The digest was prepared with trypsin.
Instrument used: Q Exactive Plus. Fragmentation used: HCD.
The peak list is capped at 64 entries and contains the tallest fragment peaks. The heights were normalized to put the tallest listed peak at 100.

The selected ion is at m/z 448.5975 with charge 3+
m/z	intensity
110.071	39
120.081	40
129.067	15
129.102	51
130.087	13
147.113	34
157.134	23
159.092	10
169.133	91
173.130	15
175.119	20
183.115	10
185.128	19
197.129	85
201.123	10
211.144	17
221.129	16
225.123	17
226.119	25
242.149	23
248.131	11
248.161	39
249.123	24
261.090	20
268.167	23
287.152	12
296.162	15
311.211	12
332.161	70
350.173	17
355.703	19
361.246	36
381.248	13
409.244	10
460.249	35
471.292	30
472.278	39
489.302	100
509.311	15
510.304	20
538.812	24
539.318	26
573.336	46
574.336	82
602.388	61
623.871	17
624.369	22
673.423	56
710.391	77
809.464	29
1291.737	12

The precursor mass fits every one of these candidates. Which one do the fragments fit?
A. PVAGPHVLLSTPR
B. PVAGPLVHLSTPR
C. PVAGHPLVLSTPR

Option B. Matched b and y fragment ions: 9 for A, 12 for B and 9 for C.

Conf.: confident
Marked peaks: Imm-H = 110.071, a2 = 169.133, y1 = 175.119, b2 = 197.129, internal AGP = 226.119, b3 = 268.167, y6 2+ = 355.703, y4 = 460.249, y9 2+ = 510.304, y10 2+ = 538.812, y10 2+ M+1 = 539.318, y5 = 573.336, y11 2+ = 574.336, y12 2+ = 623.871, y12 2+ M+1 = 624.369, y6 = 710.391, y7 = 809.464